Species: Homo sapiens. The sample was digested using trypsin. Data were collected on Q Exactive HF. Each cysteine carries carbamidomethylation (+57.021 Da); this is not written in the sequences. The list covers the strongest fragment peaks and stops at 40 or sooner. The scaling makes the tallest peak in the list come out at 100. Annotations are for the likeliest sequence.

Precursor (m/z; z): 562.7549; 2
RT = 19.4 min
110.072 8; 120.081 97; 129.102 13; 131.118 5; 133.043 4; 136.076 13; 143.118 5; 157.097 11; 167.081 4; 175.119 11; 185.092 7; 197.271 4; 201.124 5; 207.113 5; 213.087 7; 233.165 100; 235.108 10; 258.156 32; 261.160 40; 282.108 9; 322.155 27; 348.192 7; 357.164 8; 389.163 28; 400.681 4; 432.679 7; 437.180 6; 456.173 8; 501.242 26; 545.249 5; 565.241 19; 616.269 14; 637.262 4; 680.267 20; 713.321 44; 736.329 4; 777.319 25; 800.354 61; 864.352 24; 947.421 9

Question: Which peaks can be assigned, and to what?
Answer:
233.17	a2
120.08	imm(F)
800.35	y7-CH4SO
713.32	y6-CH4SO
261.16	b2
258.16	y2-CH4SO
389.16	y6++
322.16	y2
501.24	y4-CH4SO
777.32	y6
864.35	y7
680.27	y5
565.24	y4
616.27	y5-CH4SO
157.10	int SP-CO
175.12	y1
235.11	int FS
947.42	y8-CH4SO
357.16	y6-CH4SO++
456.17	int PDQD
213.09	int PD
185.09	int SP
348.19	b3
432.68	y7++
437.18	y3
207.11	int FS-CO
167.08	int SP-H2O
400.68	y7-CH4SO++

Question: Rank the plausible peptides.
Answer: LFSPDQDM[Oxidation]R (secure)

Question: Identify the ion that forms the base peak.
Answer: Identity of m/z 233.165: a2 - the first 2 residues (LF), charge 1+, minus CO.